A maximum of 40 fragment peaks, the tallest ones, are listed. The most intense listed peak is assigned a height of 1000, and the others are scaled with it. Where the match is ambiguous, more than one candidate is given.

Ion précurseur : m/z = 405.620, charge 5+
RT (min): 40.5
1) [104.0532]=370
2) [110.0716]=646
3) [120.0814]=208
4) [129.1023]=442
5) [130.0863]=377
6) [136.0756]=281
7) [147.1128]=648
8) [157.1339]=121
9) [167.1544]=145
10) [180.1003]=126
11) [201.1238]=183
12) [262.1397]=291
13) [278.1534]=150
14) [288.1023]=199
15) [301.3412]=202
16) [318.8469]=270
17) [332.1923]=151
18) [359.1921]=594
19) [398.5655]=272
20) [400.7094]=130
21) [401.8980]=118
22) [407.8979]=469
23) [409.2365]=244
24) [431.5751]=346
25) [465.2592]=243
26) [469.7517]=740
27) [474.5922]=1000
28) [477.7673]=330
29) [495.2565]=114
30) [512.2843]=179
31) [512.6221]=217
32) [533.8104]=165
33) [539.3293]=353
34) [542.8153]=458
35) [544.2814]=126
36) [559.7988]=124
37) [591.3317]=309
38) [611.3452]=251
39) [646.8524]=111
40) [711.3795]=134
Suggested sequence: GQRRSSVLVTHAELMPDK, high, 90%
Modified residues: none
Elemental formula: C85H146N28O27S
Calculated mass: 2023.0633 Da
Share of listed intensity explained: 58%
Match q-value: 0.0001
Neutral mass: 2023.064 Da
Peaks accounted for:
1) [104.0532]=370 [imm M]
2) [110.0716]=646 [imm H]
3) [120.0814]=208 [none]
4) [129.1023]=442 [y1-H2O]
5) [130.0863]=377 [y1-NH3]
6) [136.0756]=281 [none]
7) [147.1128]=648 [y1]
8) [157.1339]=121 [none]
9) [167.1544]=145 [none]
10) [180.1003]=126 [y3²⁺]
11) [201.1238]=183 [int(VT)]
12) [262.1397]=291 [y2]
13) [278.1534]=150 [none]
14) [288.1023]=199 [none]
15) [301.3412]=202 [none]
16) [318.8469]=270 [none]
17) [332.1923]=151 [none]
18) [359.1921]=594 [y3]
19) [398.5655]=272 [none]
20) [400.7094]=130 [none]
21) [401.8980]=118 [none]
22) [407.8979]=469 [b11³⁺]
23) [409.2365]=244 [none]
24) [431.5751]=346 [b12³⁺]
25) [465.2592]=243 [none]
26) [469.7517]=740 [none]
27) [474.5922]=1000 [b13³⁺]
28) [477.7673]=330 [none]
29) [495.2565]=114 [none]
30) [512.2843]=179 [b14³⁺]
31) [512.6221]=217 [b14³⁺ iso1]
32) [533.8104]=165 [b10-H2O²⁺]
33) [539.3293]=353 [none]
34) [542.8153]=458 [b10²⁺]
35) [544.2814]=126 [none]
36) [559.7988]=124 [none]
37) [591.3317]=309 [none]
38) [611.3452]=251 [b11²⁺]
39) [646.8524]=111 [none]
40) [711.3795]=134 [b13²⁺]

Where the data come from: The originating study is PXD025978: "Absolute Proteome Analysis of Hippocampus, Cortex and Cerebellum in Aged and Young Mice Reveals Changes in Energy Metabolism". organism=Mus musculus. Experimental condition: strain: C57BL/10J; extract: SDS lysate, MED FASP LysC and trypsin digest. The digest was prepared with trypsin. The measurements used Q Exactive HF as the mass spectrometer and HCD for fragmentation.